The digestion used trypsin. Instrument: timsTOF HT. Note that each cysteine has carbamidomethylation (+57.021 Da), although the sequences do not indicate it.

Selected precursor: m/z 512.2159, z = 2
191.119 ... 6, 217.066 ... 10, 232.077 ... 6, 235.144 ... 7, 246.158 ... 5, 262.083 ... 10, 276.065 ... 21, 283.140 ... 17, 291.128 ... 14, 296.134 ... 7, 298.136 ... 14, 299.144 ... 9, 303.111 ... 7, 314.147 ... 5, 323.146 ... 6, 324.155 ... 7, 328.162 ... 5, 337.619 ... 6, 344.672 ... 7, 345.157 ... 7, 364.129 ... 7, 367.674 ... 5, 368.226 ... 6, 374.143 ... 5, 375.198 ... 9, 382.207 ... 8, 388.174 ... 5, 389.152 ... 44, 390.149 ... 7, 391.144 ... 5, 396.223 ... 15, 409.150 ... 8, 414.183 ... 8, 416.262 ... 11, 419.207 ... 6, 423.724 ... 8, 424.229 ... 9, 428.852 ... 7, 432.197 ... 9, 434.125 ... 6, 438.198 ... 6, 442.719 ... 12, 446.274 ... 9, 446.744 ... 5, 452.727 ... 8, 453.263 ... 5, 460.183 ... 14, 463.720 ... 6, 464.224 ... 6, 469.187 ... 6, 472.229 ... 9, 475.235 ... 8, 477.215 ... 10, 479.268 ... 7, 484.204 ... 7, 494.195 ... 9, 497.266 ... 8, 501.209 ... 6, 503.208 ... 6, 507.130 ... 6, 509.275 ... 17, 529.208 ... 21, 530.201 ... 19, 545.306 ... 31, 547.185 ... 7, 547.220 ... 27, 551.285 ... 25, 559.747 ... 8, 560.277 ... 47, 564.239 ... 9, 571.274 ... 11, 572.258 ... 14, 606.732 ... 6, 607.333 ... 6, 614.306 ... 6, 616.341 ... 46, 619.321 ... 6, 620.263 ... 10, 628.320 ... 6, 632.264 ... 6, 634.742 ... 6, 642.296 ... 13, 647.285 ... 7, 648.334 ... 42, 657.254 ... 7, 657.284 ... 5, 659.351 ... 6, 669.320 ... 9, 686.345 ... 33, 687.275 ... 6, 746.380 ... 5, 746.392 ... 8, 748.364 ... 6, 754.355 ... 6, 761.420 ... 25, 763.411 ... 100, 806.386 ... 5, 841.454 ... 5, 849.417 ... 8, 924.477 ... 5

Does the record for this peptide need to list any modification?
None to report.

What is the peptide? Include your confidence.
{"DCIASICAN": "95%"}

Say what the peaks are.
[(276.065, "b2+"), (364.129, "y3+"), (389.152, "b3+"), (460.183, "b4+"), (477.215, "y4+"), (503.208, "precursor-H2O++"), (529.208, "b5-H2O+"), (547.220, "b5+"), (564.239, "y5+"), (642.296, "b6-H2O+"), (748.364, "y7+")]

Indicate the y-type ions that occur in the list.
y3, y4, y5 and y7.

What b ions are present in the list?
b2, b3, b4 and b5.